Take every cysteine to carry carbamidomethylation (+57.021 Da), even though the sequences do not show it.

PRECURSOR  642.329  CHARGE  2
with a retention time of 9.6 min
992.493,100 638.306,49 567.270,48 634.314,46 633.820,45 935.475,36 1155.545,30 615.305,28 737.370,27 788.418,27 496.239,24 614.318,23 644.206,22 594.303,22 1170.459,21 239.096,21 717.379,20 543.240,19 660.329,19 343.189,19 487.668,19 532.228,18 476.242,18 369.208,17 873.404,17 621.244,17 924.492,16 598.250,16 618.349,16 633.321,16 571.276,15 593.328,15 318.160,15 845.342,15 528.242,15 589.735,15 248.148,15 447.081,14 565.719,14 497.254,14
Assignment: KYGPTVAAYADK
Match confidence: firm, 99%
Modified residues: none
Backbone bonds with an ion: 8 of 11
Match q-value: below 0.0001
Observed mass: 1282.643 Da
Order not fixed by the main ion series: P4-T5, A10-K12
Interpreted peaks:
992.493,100[y(10)] 638.306,49[y(6)] 567.270,48[y(5)] 634.314,46[none] 633.820,45[precursor-NH3(2+)] 935.475,36[y(9)] 1155.545,30[y(11)] 615.305,28[none] 737.370,27[y(7)] 788.418,27[b(8)] 496.239,24[y(4)] 614.318,23[none] 644.206,22[none] 594.303,22[none] 1170.459,21[none] 239.096,21[none] 717.379,20[b(7)] 543.240,19[none] 660.329,19[none] 343.189,19[none] 487.668,19[none] 532.228,18[none] 476.242,18[b(9)(2+)] 369.208,17[int. PTVA] 873.404,17[none] 621.244,17[none] 924.492,16[none] 598.250,16[none] 618.349,16[none] 633.321,16[precursor-H2O(2+)] 571.276,15[none] 593.328,15[none] 318.160,15[none] 845.342,15[none] 528.242,15[none] 589.735,15[none] 248.148,15[none] 447.081,14[none] 565.719,14[none] 497.254,14[none]

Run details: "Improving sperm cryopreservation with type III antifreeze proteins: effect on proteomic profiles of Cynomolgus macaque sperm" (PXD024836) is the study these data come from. Sample details: organism: Macaca fascicularis; material: sperm. Enzymatic digestion was performed using trypsin. Data were collected on timsTOF Pro.